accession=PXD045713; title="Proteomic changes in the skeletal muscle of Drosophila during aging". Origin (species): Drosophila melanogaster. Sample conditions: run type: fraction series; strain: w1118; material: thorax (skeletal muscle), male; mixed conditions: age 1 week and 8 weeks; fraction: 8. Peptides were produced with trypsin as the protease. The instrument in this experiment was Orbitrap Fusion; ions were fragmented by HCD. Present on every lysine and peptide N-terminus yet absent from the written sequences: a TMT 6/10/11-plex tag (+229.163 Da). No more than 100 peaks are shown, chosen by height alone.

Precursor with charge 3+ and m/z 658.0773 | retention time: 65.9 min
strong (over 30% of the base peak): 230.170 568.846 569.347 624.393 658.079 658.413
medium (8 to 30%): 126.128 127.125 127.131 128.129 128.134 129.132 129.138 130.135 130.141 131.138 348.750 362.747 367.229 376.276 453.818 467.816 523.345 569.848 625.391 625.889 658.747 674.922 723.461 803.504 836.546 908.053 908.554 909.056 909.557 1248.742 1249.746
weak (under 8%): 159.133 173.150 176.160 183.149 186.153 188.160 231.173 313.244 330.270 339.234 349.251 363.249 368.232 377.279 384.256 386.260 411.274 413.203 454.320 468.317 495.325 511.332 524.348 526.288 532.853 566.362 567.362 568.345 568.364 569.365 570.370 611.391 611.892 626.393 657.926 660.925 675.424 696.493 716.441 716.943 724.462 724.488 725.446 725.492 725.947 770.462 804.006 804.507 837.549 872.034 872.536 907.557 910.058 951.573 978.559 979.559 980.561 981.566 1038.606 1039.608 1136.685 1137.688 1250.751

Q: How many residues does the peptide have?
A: 11 residues long.

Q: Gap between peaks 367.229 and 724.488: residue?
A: A gap of 357.259 fits lysine (K) with a TMT 6/10/11-plex tag, residue mass 357.258.

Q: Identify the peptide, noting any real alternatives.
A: HKPISDIVTFK [99%]

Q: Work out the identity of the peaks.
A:
  126.128 reporter
  127.125 reporter
  127.131 reporter
  128.129 reporter
  128.134 reporter
  129.132 reporter
  129.138 reporter
  130.135 reporter
  130.141 reporter
  131.138 reporter
  230.170 cleaved tag
  231.173 cleaved tag 13C
  339.234 a1
  362.747 b2^2+
  363.249 b2^2+ 13C
  367.229 b1
  368.232 b1 13C
  376.276 y1
  377.279 y1 13C
  411.274 b3^2+
  413.203 int. PISD
  467.816 b4^2+
  468.317 b4^2+ 13C
  511.332 b5^2+
  523.345 y2
  524.348 y2 13C
  526.288 int. PISDI
  568.846 b6^2+
  569.347 b6^2+ 13C
  569.848 b6^2+ 13C2
  624.393 y3
  625.391 y3 13C
  626.393 y3 13C2
  658.079 parent^3+
  658.413 parent^3+ 13C
  658.747 parent^3+ 13C2
  674.922 b8^2+
  675.424 b8^2+ 13C
  696.493 a2
  716.441 b9-18^2+
  716.943 b9-18^2+ 13C
  723.461 y4
  724.462 y4 13C
  724.488 b2
  725.446 b9^2+
  725.492 b2 13C
  725.947 b9^2+ 13C
  803.504 y10^2+
  804.006 y10^2+ 13C
  804.507 y10^2+ 13C2
  836.546 y5
  837.549 y5 13C
  951.573 y6
  1038.606 y7
  1039.608 y7 13C
  1136.685 b6
  1137.688 b6 13C
  1248.742 y9
  1249.746 y9 13C
  1250.751 y9 13C2

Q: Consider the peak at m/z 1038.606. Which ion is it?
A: The peak at m/z 1038.606 comes from y7, that is, the last 7 residues (SDIVTFK), charge 1+.

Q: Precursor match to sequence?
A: The computed m/z is 658.0781; the error is therefore -1.3 ppm.